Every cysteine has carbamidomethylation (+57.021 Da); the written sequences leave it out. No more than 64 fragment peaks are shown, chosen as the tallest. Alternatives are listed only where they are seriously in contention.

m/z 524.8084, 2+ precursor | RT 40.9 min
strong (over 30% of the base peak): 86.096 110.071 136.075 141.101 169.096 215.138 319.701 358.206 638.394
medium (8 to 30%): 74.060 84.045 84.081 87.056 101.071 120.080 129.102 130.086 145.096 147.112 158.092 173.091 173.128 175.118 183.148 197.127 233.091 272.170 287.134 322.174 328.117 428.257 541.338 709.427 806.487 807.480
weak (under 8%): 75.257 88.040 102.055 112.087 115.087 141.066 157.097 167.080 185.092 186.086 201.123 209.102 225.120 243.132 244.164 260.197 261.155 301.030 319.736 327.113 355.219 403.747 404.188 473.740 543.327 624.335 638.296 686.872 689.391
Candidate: ELPAPIK(fo)PR
ID confidence: fairly high
Alternatives: none found
Precursor error: -5.2 ppm
Share of listed intensity explained: 51%
Backbone bonds with an ion: 7 of 8
Protein match: Putative Nitrite oxidoreductase, cytochrome c containing membrane subunit (NITMOv2_3640, A0A0K2GHE3)
Position in protein: 432-440
Species: Nitrospira moscoviensis
Residues the ladder does not order: E1-L2
Annotated peaks:
* 175.118 = y1
* 272.170 = y2
* 428.257 = y3
* 541.338 = y4
* 638.394 = y5
* 319.701 = y5 2+
* 709.427 = y6
* 355.219 = y6 2+
* 806.487 = y7
* 403.747 = y7 2+
* 243.132 = b2
* 158.092 = y1-NH3
* 225.120 = b2-H2O
* 322.174 = b3-H2O
* 102.055 = a1
* 215.138 = a2
* 141.101 = int(PA-CO)
* 169.096 = int(PA)
* 84.045 = imm E-H2O
* 86.096 = imm L/I
* 112.087 = imm R-NH3

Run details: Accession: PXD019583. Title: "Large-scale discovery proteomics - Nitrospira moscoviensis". Taxonomy: Nitrospira moscoviensis. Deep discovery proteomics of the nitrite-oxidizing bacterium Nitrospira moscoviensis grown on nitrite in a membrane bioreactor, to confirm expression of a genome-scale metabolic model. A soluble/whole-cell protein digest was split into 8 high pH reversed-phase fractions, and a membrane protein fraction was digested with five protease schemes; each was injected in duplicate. Conditions of this sample: run type: fraction series; strain: M-1; genome: NZ_CP011801.1; material: cells; medium: NOB mineral salts medium with nitrite; setting: membrane bioreactor, steady state; extract: soluble protein fraction, high pH reversed-phase fractionated; fraction: high pH fraction 4. The digesting enzyme was trypsin. Mass spectrometer: Q Exactive.